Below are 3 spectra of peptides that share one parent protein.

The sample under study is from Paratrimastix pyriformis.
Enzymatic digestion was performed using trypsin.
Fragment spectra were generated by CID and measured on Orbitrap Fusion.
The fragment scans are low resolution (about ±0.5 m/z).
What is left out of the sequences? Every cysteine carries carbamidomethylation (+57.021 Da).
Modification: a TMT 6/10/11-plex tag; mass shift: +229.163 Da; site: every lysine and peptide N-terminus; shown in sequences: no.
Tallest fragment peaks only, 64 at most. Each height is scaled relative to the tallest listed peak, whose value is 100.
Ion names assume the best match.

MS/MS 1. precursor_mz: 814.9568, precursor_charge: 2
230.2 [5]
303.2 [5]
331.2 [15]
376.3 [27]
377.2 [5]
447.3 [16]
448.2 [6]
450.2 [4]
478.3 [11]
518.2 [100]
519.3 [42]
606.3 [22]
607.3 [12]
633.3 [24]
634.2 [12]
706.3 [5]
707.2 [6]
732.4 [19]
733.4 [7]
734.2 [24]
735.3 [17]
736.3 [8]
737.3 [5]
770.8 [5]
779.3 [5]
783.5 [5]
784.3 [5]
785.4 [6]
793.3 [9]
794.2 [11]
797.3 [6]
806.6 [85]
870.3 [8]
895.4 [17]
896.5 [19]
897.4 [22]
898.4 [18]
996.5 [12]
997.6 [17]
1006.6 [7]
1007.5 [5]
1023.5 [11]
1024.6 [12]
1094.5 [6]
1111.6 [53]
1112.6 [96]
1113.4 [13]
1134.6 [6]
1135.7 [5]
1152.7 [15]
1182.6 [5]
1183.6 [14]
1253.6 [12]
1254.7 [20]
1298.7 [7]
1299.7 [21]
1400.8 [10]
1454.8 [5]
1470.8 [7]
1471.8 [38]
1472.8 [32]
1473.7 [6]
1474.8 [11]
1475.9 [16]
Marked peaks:
m/z 376.3: y1
m/z 447.3: y2
m/z 518.2: y3
m/z 633.3: y4
m/z 732.4: y5
m/z 895.4: y6
m/z 1023.5: y7
m/z 1298.7: y9
m/z 331.2: b1
m/z 478.3: b2
m/z 606.3: b3
m/z 734.2: b4
m/z 897.4: b5
m/z 996.5: b6
m/z 1111.6: b7
m/z 1182.6: b8
m/z 1253.6: b9
m/z 1006.6: y7-NH3
m/z 1134.6: y8-NH3
m/z 1094.5: b7-NH3
m/z 303.2: a1
m/z 450.2: a2
m/z 706.3: a4
m/z 377.2: y1 isotope
m/z 519.3: y3 isotope
m/z 634.2: y4 isotope
m/z 733.4: y5 isotope
m/z 1007.5: y7-NH3 isotope
m/z 1135.7: y8-NH3 isotope
ID: TFQQYVDAAK - 99%

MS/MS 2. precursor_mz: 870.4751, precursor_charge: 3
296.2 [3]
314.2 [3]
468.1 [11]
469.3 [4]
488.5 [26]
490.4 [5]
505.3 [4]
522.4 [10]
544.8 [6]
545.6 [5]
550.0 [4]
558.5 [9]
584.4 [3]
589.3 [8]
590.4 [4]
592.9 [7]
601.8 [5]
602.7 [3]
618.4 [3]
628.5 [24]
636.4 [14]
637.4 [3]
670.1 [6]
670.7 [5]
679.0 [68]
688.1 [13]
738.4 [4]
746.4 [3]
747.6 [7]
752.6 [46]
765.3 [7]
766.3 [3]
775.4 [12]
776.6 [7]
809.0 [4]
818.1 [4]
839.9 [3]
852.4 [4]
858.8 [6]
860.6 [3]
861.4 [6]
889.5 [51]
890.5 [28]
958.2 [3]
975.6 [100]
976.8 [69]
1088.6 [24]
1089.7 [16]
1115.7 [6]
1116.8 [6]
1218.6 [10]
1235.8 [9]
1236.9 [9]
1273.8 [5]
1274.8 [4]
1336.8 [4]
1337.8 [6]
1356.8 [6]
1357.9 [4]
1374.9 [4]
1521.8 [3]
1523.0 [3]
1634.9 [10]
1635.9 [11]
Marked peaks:
m/z 522.4: y4
m/z 636.4: y5
m/z 765.3: y6
m/z 975.6: y8
m/z 488.5: y8++
m/z 1088.6: y9
m/z 544.8: y9++
m/z 1235.8: y10
m/z 1336.8: y11
m/z 490.4: b2
m/z 589.3: b3
m/z 775.4: b4
m/z 889.5: b5
m/z 1115.7: b7
m/z 558.5: b7++
m/z 1273.8: b9
m/z 1374.9: b10
m/z 688.1: b10++
m/z 1521.8: b11
m/z 1634.9: b12
m/z 818.1: b12++
m/z 505.3: y4-NH3
m/z 860.6: y7-H2O
m/z 1356.8: b10-H2O
m/z 679.0: b10-H2O++
m/z 752.6: b11-H2O++
m/z 809.0: b12-H2O++
m/z 1218.6: b19++ or y10-NH3
m/z 590.4: b3 isotope
m/z 637.4: y5 isotope
m/z 766.3: y6 isotope
m/z 776.6: b4 isotope
m/z 890.5: b5 isotope
m/z 1089.7: y9 isotope
m/z 1274.8: b9 isotope
m/z 1357.9: b10-H2O isotope
m/z 1523.0: b11 isotope
m/z 1635.9: b12 isotope
ID: LFVWNPESATFLPLENPLHR - 99%

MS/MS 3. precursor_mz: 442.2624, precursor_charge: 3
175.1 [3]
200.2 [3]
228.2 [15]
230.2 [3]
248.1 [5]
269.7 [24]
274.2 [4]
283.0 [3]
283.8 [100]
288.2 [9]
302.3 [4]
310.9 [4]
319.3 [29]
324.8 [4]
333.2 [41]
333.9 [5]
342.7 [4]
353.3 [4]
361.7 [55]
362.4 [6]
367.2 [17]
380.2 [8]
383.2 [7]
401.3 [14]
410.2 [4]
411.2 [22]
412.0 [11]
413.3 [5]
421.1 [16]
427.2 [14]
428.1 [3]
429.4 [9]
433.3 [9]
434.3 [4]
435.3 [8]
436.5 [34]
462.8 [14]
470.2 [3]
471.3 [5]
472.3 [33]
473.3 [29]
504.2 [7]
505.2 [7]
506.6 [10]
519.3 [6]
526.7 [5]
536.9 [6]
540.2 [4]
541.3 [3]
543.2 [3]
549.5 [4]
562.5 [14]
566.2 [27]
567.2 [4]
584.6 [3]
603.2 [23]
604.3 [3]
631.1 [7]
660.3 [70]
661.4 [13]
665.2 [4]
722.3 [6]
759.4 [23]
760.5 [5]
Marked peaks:
m/z 175.1: y1
m/z 288.2: y2
m/z 401.3: y3
m/z 472.3: y4
m/z 603.2: y5
m/z 660.3: y6
m/z 759.4: y7
m/z 380.2: y7++
m/z 367.2: b1
m/z 566.2: b3
m/z 283.8: b3++
m/z 665.2: b4
m/z 333.2: b4++
m/z 722.3: b5
m/z 361.7: b5++
m/z 427.2: b6++
m/z 462.8: b7++
m/z 519.3: b8++
m/z 383.2: y3-H2O
m/z 410.2: a2
m/z 436.5: p-H2O+++
m/z 567.2: b3 isotope
m/z 604.3: y5 isotope
m/z 661.4: y6 isotope
m/z 760.5: y7 isotope
ID: HAQVGMALLR - 99%

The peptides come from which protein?
Ion-transporting P-type ATPase (PAPYR_4941, A0ABQ8UL26).